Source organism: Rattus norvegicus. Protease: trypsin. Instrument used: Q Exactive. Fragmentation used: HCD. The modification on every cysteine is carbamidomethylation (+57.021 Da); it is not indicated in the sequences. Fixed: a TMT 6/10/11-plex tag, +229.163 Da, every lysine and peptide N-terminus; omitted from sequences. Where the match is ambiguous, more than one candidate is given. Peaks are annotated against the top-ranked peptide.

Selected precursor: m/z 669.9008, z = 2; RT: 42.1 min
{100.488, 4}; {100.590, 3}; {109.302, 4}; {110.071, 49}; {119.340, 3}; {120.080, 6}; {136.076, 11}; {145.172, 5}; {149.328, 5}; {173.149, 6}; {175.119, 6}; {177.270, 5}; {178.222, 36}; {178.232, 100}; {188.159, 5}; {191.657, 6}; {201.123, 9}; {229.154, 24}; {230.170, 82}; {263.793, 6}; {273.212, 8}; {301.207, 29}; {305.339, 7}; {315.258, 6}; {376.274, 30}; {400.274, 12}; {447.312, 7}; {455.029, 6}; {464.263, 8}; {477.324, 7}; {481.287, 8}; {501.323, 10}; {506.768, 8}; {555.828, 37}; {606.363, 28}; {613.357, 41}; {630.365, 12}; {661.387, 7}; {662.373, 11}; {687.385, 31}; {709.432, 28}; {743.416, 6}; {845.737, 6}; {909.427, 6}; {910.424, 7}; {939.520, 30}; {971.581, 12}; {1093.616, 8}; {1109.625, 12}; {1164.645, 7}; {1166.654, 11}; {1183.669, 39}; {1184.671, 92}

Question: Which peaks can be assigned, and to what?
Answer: 229.154 = y(2)+, 709.432 = y(7)+, 939.520 = y(9)+, 301.207 = b(1)+, 400.274 = b(2)+, 501.323 = b(3)+, 630.365 = b(4)+, 687.385 = b(5)+, 555.828 = b(9)++, 1093.616 = b(9)-NH3+, 273.212 = a(1)+, 661.387 = precursor-NH3++, 230.170 = cleaved tag

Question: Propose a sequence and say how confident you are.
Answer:
- AVTEGPLGRPL: very strong